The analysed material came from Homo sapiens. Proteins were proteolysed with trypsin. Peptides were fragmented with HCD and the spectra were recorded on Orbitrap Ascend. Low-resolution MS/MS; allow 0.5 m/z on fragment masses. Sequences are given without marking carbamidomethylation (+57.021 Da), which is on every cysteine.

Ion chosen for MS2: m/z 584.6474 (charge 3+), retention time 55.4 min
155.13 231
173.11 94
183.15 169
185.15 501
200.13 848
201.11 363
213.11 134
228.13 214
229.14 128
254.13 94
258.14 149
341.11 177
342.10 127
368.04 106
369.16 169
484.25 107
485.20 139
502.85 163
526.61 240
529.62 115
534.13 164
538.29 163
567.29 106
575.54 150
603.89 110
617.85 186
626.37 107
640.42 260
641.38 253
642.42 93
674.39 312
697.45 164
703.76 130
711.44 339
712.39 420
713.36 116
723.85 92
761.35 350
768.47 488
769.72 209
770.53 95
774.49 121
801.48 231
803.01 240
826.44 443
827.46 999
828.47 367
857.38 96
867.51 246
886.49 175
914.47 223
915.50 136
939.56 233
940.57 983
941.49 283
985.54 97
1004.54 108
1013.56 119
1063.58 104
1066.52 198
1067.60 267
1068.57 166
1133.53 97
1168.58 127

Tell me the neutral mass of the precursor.
M = (m/z − 1.00728) × 3 = 1750.920 Da.

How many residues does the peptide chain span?
The peptide is 17 residues long.

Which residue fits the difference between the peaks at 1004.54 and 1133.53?
A residue mass of 129.04, that of glutamate (E), matches the observed gap of 128.99.

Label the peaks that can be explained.
185.15 [y1], 502.85 [y10 2+], 538.29 [y5-NH3], 567.29 [y11 2+], 617.85 [y12 2+], 626.37 [y6], 674.39 [y13 2+], 697.45 [y7], 711.44 [b14-H2O 2+], 723.85 [y14 2+], 768.47 [y8], 774.49 [y15 2+], 803.01 [y16 2+], 867.51 [y9], 1004.54 [y10], 1133.53 [y11]

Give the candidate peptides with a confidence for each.
FGTVLTEHVAAAELGAR(+10)
Confidence: 99%

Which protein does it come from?
5-hydroxymethyl-dUMP N-hydrolase (DNPH1, O43598), residues 49 to 65.

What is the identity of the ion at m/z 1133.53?
For m/z 1133.53, the assignment is y11: the last 11 residues (EHVAAAELGAR), charge 1+.

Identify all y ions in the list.
y1, y6, y7, y8, y9, y10, y11, y12, y13, y14, y15 and y16.